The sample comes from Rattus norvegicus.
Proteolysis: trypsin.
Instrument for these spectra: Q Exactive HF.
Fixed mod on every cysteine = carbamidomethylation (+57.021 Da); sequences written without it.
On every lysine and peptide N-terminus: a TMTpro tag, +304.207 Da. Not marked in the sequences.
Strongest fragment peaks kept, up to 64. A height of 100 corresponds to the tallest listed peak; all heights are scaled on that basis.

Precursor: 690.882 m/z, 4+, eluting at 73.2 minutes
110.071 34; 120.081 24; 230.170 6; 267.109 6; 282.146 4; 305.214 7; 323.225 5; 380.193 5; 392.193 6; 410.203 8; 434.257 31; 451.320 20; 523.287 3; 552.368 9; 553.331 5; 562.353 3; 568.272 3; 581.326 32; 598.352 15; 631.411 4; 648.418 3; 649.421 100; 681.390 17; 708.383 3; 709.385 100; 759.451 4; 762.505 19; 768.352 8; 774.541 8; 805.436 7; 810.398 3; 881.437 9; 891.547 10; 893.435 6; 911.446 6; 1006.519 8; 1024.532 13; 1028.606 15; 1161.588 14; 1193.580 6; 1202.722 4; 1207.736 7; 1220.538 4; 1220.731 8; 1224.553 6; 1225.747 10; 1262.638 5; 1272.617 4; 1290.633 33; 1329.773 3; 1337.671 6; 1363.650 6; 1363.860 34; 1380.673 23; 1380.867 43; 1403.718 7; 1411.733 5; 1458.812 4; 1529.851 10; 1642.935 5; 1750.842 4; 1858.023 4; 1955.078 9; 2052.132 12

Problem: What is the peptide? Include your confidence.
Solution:
* EFQPPSQIAESTIHEIPTK | very strong

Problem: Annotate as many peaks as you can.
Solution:
- 709.385: b3
- 649.421: y3
- 110.071: H immonium
- 581.326: b2
- 434.257: b1
- 120.081: F immonium
- 451.320: y1
- 762.505: y4
- 681.390: a3
- 1028.606: y6
- 2052.132: y16
- 891.547: y5
- 1529.851: y11
- 1955.078: y15
- 552.368: y2
- 410.203: internal QPPS
- 305.214: intact tag
- 267.109: internal HE
- 1642.935: y12
- 553.331: a2
- 380.193: internal IHE
- 1858.023: y14
- 282.146: internal PPS
- 631.411: y3-H2O
- 1458.812: y10
- 523.287: internal PPSQI
- 1329.773: y9

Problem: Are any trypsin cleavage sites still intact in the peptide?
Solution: Missed cleavages: none.

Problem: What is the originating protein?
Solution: Centrosomal protein 170 (Cep170, A0A0G2K315), residues 246 to 264; it is shared, with other genes numbering 1.